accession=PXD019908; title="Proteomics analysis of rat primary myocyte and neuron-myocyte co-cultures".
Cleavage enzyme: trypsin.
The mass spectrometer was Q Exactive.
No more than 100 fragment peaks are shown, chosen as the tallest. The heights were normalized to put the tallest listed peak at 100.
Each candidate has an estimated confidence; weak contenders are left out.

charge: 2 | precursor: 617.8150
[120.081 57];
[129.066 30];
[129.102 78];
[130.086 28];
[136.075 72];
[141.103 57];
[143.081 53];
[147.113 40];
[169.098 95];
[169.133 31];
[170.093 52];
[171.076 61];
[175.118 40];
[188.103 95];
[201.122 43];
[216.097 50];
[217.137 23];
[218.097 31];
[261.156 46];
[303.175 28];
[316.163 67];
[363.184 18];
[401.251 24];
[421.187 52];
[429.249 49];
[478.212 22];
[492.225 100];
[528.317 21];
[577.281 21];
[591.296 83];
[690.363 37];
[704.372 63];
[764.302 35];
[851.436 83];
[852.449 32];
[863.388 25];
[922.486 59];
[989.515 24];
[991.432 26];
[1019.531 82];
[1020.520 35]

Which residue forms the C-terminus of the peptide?
Lysine [K].

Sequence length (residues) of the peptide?
11 amino acid residues.

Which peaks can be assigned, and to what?
120.081 (immonium F), 129.102 (y1-H2O), 130.086 (y1-NH3), 141.103 (internal PA-CO), 147.113 (y1), 169.098 (internal PA), 188.103 (a2), 216.097 (b2), 261.156 (y2), 316.163 (internal PAF), 421.187 (y3), 429.249 (internal PAFL), 492.225 (y4), 528.317 (internal PAFLV), 591.296 (y5), 704.372 (y6), 851.436 (y7), 922.486 (y8), 1019.531 (y9)

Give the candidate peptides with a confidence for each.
{"NTPAFLVAC[Carbamidomethyl]NK": "firm, 99%"}

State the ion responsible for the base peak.
The peak at m/z 492.225 is y4: the last 4 residues (ACNK), charge 1+.

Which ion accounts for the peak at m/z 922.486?
Assignment for m/z 922.486: y8, i.e. the last 8 residues (AFLVACNK), charge 1+.

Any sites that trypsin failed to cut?
No, none.